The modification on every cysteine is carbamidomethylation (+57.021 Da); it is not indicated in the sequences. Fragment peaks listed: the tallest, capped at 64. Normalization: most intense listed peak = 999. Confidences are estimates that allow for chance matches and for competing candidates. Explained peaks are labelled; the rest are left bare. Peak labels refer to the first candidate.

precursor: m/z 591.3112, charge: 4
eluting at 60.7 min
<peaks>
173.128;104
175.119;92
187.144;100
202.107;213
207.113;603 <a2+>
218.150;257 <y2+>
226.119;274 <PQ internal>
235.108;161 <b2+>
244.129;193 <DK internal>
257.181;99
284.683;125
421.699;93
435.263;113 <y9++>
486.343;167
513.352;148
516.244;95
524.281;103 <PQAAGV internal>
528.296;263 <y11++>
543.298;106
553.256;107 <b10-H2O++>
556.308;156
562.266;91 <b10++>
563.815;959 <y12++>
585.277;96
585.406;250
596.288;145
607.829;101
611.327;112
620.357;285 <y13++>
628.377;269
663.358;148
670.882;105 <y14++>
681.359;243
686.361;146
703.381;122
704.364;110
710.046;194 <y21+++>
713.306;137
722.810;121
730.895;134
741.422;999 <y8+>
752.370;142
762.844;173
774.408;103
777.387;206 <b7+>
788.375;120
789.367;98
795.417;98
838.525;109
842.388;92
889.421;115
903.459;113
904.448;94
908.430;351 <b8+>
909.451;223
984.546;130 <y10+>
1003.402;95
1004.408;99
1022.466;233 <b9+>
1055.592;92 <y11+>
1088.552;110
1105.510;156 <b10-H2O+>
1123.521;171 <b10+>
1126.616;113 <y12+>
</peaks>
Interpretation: AYSLRDAMNTLAADKPQAAGVAK 0.99
Monoisotopic mass: 2361.2111 Da
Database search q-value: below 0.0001
Source protein: Extrinsic protein in photosystem II (Esi_0099_0089, D8LUC2)
Residues: 152-174
Measured neutral mass: 2361.216 Da

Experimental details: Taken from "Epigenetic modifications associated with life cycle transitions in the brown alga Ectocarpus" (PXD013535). Species sampled: Ectocarpus siliculosus. Conditions of this sample: strain: Ec32; material: histones from isolated nuclei; extract: acid-extracted histones, SDS-PAGE gel band, protease digest. The peptides result from digestion with trypsin. Measured on Q Exactive HF-X (HCD).